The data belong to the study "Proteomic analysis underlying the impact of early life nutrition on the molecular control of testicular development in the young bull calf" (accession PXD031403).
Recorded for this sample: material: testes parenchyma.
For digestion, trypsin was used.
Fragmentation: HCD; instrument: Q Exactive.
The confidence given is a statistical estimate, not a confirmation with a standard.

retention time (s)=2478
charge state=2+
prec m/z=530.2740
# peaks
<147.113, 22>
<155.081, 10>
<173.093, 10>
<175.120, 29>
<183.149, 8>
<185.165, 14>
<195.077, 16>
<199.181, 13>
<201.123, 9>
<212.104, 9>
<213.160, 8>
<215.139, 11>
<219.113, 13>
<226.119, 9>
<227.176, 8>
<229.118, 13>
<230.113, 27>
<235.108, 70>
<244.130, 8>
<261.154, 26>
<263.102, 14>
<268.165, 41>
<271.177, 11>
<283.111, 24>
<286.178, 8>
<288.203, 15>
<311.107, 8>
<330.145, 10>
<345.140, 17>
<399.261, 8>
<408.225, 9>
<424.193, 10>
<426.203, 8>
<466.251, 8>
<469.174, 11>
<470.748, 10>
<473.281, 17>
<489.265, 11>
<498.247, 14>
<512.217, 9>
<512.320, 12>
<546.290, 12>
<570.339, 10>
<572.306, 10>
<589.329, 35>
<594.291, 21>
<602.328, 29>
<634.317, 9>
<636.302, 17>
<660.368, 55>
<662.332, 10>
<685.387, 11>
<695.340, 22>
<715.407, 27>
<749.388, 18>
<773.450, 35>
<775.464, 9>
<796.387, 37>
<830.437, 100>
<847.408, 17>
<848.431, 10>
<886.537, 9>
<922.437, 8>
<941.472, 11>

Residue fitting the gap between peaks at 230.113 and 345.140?
The gap comes to 115.027. The residue that fits is aspartate (D), residue mass 115.027.

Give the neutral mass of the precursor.
1058.533 Da = 2 × (m/z − 1.00728).

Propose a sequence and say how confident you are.
TQDLENALR
Match confidence: almost certain, 99%

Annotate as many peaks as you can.
y1 175.120; y2 288.203; y4 473.281; y5 602.328; y6 715.407; y7 830.437; b2 230.113; b3 345.140; y2-NH3 271.177; y8-NH3 941.472; y8-H2O^2+ 470.748; b2-H2O 212.104
Another precursor seems to contribute: ATILAGTANVK/2 at m/z 529.81, with y1 147.113; b2 173.093; b3 286.178; b4 399.261; y6 589.329; y7 660.368; y8 773.450; y9 886.537